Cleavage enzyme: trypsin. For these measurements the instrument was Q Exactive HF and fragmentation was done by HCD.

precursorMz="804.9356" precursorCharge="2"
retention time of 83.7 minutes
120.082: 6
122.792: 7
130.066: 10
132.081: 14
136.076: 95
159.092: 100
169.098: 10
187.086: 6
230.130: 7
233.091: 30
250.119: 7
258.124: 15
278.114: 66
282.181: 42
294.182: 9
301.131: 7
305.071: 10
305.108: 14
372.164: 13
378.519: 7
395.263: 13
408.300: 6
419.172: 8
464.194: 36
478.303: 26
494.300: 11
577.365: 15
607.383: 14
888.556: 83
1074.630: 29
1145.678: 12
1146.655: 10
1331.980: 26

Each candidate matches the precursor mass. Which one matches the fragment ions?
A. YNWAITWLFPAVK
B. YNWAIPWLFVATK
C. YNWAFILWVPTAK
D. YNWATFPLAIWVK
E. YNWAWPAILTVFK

YNWAWPAILTVFK, candidate E.

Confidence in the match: very high, 99%
Peak annotations:
| m/z | ion |
|---|---|
| 120.082 | Imm-F |
| 136.076 | Imm-Y |
| 159.092 | Imm-W |
| 169.098 | PA internal |
| 230.130 | WA-CO internal |
| 250.119 | a2 |
| 258.124 | WA internal |
| 278.114 | b2 |
| 282.181 | PAI internal |
| 294.182 | y2 |
| 301.131 | NW internal |
| 395.263 | PAIL internal |
| 464.194 | b3 |
| 494.300 | y4 |
| 607.383 | y5 |
| 888.556 | y8 |
| 1074.630 | y9 |
| 1145.678 | y10 |